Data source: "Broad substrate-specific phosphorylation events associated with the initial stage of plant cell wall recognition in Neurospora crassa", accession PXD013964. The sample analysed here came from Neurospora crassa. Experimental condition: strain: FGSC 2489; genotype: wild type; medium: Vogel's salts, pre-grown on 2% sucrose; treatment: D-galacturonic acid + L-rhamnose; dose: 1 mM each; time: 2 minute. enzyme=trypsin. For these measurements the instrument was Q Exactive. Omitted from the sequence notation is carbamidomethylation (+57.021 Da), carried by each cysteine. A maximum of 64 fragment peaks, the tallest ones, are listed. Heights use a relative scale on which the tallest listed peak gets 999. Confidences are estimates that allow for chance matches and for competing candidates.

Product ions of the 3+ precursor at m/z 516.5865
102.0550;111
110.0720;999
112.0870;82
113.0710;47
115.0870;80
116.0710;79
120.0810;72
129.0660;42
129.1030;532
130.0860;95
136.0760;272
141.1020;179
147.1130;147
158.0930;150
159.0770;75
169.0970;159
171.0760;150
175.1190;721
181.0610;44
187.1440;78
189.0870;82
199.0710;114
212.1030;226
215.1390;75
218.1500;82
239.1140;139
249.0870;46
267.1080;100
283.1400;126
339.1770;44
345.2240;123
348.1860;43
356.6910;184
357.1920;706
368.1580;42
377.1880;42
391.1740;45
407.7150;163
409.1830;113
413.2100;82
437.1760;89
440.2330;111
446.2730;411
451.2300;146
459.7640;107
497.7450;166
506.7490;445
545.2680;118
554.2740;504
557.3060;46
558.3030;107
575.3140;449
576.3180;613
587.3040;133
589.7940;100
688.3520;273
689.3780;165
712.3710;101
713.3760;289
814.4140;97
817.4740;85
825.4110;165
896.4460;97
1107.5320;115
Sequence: ASNPAPNAHTFQHR (high, 99%)
Modifications: none; Elemental formula: C66H98N24O20; Intensity explained: 35%; Bond coverage: 9 of 13; Organism: Neurospora crassa; Observed mass: 1546.738 Da
Ions assigned: imm. H at 110.0720 | imm. R-NH3 at 112.0870 | imm. F at 120.0810 | y1-NH3+ at 158.0930 | b2+ at 159.0770 | y1+ at 175.1190 | int NPA at 283.1400 | y6++ at 413.2100 | y3+ at 440.2330 | int PAPNA at 451.2300 | y9-H2O++ at 545.2680 | y9++ at 554.2740 | y4+ at 587.3040 | y10++ at 589.7940 | y5+ at 688.3520 | y6+ at 825.4110 | y7+ at 896.4460 | y9+ at 1107.5320